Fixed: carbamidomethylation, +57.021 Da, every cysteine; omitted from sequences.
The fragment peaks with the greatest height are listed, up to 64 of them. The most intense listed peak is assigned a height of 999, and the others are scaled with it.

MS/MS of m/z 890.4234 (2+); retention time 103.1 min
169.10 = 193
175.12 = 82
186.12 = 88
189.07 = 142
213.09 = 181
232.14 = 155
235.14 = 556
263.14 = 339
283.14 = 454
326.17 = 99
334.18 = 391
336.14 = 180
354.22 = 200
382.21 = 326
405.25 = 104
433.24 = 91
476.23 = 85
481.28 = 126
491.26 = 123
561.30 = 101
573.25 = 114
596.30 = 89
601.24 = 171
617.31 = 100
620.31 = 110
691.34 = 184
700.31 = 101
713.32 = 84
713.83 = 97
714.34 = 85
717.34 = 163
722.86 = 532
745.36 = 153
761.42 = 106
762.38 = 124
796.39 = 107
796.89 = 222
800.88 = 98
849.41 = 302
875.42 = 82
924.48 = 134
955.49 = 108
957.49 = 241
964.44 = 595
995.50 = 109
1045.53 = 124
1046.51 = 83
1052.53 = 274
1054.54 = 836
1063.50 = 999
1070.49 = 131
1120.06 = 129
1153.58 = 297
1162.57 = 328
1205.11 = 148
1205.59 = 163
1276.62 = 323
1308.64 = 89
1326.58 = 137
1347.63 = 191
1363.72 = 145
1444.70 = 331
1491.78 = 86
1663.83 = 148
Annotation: y4 491.26, y5 620.31, y6 691.34, y7 762.38, y8 849.41, y9 964.44, y10 1063.50, y11 1162.57, y12 1276.62, y14 1444.70, y14++ 722.86, y15++ 796.39, b2 189.07, b3 336.14, b7 717.34, y7-NH3 745.36, y14-NH3++ 714.34, b6-NH3 601.24, b7-NH3 700.31, internal-PAN 283.14, internal-PANV 382.21, internal-PANVV 481.28, internal-PANVVD 596.30
Peptide: MGFPANVVDSAAENMVK 99%
Modifications: none
Theoretical neutral mass: 1778.8331 Da
Precursor mass error: -0.5 ppm
Explained intensity: 46%
Bond coverage: 11 of 16
Measured neutral mass: 1778.832 Da
Residues the ladder does not order: M1-G2, P4-A5, N14-K17
Another precursor seems to contribute: YVAVMPPHIGDQPLTGAYTVTLDGR (3+, m/z 891.12): y1 175.12, y2 232.14, b2 263.14, b3 334.18, b4 433.24, y5 561.30, y7 761.42, y8 924.48, y10 1052.53, y11 1153.58, b12 1308.64, y13 1363.72, y14 1491.78, y16 1663.83

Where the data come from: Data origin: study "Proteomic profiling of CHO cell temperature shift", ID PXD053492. The sample was sourced from Cricetulus griseus. Experimental condition: strain: CHO-K1 (monoclonal antibody producing); material: cells; medium: SFM-II; treatment: temperature shift to 31 °C. Protease for the digest: trypsin. Instrument: Orbitrap Eclipse, HCD.